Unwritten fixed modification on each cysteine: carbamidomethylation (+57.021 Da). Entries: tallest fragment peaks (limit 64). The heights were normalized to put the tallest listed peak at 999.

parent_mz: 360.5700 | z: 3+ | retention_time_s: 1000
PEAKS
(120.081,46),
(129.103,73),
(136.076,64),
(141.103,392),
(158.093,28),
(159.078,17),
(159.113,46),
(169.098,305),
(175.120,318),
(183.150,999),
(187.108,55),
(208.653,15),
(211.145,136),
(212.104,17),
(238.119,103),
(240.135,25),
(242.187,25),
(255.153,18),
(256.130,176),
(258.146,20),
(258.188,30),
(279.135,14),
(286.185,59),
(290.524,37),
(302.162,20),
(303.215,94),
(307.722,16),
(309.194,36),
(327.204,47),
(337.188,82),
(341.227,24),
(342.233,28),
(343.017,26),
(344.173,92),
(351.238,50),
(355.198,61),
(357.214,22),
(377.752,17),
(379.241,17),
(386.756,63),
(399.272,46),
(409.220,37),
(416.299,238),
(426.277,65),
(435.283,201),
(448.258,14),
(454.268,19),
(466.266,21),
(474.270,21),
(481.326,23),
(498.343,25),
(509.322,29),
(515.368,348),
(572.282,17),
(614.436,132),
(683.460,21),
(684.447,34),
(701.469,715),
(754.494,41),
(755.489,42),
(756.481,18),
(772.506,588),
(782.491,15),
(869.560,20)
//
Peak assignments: 141.103 [int(PA-CO)]; 158.093 [y1-NH3]; 159.078 [int(AS)]; 159.113 [int(SV-CO)]; 169.098 [int(PA)]; 175.120 [y1]; 183.150 [a2]; 187.108 [int(SV)]; 208.653 [y3(2+)]; 211.145 [b2]; 238.119 [int(PAS-H2O)]; 240.135 [int(ASV-H2O)]; 242.187 [int(LK)]; 256.130 [int(PAS)]; 258.146 [int(ASV)]; 258.188 [y4(2+)]; 286.185 [y2-NH3]; 290.524 [y8(3+)]; 303.215 [y2]; 307.722 [y5(2+)]; 342.233 [y6-H2O(2+)]; 351.238 [y6(2+)]; 355.198 [int(PASV)]; 357.214 [int(ASVV)]; 377.752 [y7-H2O(2+)]; 386.756 [y7(2+)]; 399.272 [y3-NH3]; 416.299 [y3]; 426.277 [y8-H2O(2+)]; 435.283 [y8(2+)]; 448.258 [b5-H2O]; 454.268 [int(PASVV)]; 466.266 [b5]; 498.343 [y4-NH3]; 515.368 [y4]; 614.436 [y5]; 683.460 [y6-H2O]; 684.447 [y6-NH3]; 701.469 [y6]; 754.494 [y7-H2O]; 772.506 [y7]; 869.560 [y8]
Likeliest peptide: PIPASVVLKR
Conf.: 90%
Modifications: none; Molecular formula: C50H90N14O12; Theoretical neutral mass: 1078.6863 Da; Share of listed intensity explained: 88%; Measured neutral mass: 1078.688 Da; Residues the ladder does not order: P1-I2

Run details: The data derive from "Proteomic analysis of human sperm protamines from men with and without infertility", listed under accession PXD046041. The sample was sourced from Homo sapiens. Experimental condition: material: sperm; extract: acid-extracted protamines, gel bands of protamine 1 and 2. The peptides result from digestion with trypsin. Measured on Orbitrap Fusion Lumos.